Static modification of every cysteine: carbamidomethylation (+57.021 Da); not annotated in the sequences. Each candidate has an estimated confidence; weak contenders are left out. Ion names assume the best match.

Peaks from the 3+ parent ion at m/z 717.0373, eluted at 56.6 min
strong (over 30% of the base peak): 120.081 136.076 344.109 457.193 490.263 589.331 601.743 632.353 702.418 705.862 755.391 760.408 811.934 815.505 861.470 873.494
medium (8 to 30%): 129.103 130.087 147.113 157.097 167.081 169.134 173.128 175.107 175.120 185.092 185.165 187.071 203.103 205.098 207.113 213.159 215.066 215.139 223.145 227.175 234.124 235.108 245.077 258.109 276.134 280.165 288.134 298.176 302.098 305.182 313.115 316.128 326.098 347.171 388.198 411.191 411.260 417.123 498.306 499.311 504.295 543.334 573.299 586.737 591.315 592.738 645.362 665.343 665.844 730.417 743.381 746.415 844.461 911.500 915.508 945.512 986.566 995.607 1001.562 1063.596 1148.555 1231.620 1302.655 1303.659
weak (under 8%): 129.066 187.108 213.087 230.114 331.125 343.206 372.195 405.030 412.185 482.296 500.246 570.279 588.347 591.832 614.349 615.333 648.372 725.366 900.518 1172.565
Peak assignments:
  129.103 y1-H2O
  130.087 y1-NH3
  136.076 immonium Y
  147.113 y1
  175.107 a2
  185.092 b2-H2O
  203.103 b2
  280.165 internal-PSI-H2O
  298.176 internal-PSI
  302.098 internal-AN[Deamidated]D
  305.182 y3
  411.260 internal-PSII
  417.123 internal-N[Deamidated]DGE
  482.296 internal-PSIIA
  490.263 y5
  589.331 y6
  645.362 internal-PSIIAY
  702.418 y7
  815.505 y8
  1001.562 y10
  1148.555 b11
  1231.620 y12
  1302.655 y13
  1303.659 y13 isotope
Proposed sequence: TTPSIIAYAN[Deamidated]DGEILVGQSAK (high, 98%)
Modified residues: deamidation on N10
Monoisotopic mass: 2148.0950 Da
Error: -2.3 ppm
Explained intensity: 31%
Cleavages seen: 10 of 20
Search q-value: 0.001
Observed mass: 2148.090 Da

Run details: Protease used: trypsin. Run on Q Exactive Plus, fragmented with HCD.